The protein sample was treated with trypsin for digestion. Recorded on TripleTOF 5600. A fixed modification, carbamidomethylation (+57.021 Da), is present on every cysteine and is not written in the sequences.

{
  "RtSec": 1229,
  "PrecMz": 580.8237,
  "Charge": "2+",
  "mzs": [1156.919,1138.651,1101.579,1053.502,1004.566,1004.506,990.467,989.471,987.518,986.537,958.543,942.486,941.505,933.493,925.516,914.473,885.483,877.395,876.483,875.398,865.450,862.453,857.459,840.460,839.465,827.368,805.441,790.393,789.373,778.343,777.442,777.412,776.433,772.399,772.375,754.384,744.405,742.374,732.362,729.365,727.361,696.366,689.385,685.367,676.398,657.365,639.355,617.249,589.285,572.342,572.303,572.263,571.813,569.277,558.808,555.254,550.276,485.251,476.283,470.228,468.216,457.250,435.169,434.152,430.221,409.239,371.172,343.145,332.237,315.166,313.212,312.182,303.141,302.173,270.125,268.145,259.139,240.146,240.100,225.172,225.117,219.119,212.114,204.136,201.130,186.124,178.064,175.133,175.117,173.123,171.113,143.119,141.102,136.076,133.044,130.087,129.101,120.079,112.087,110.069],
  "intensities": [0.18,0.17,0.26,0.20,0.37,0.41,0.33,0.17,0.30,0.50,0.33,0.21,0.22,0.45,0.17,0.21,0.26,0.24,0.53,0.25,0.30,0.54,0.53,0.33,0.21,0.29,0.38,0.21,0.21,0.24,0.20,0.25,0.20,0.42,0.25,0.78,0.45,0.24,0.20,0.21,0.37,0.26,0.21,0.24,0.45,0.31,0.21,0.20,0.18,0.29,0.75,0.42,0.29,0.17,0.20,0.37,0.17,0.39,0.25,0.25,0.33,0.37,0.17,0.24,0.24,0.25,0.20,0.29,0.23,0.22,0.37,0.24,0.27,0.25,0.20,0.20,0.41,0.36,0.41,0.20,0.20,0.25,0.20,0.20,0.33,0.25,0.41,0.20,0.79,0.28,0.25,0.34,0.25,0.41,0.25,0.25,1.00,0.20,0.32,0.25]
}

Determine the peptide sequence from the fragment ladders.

A neutral mass of 1159.633 Da follows from the precursor at m/z 580.8237 with charge 2+.

The y series is read from the C-terminus and starts from water plus a proton (19.018):
y1 175.117: +156.099 = R
y 476.283: +301.166 = a gap (residues unknown)
y 676.398: +200.115 = a gap that may be L/I + S, or T + V (this step gives no order)
y 805.441: +129.043 = E
y 876.483: +71.042 = A
Beyond the last y ion, up to the whole peptide (MH+): 284.16 = a gap that may be Q + R (this step gives no order)

Series: b; read from: N-terminus; start: a proton (1.007):
b 485.251: +484.244 = a gap (residues unknown)
b 685.367: +200.116 = a gap that may be L/I + S, or T + V (this step gives no order)
b 772.399: +87.032 = S
b 885.483: +113.084 = L/I
b 986.537: +101.054 = T
Last b ion to MH+ minus water: 156.09 = R

Result: <gap 284.16>AE<gap 200.116>SLTR, incomplete where a mass is shown. Read L as L or I.

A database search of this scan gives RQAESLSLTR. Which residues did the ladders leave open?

- RQ: calculated 284.160, observed 284.16
- SL: calculated 200.116, observed 200.116
Calculated mass 1159.631 Da; observed 1159.633 Da.

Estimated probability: 99%
Interpreted peaks:
112.087  imm R-17
175.117  y1
259.139  y2-17
268.145  b2-17
302.173  internal SLT
430.221  y8-17^2
468.216  b4-17
476.283  y4
485.251  b4
555.254  b5-17
571.813  precursor-18^2
572.303  precursor-17^2
572.342  y5-17
676.398  y6
685.367  b6
744.405  a7
754.384  b7-18
772.399  b7
805.441  y7
876.483  y8
885.483  b8
986.537  b9
987.518  y9-17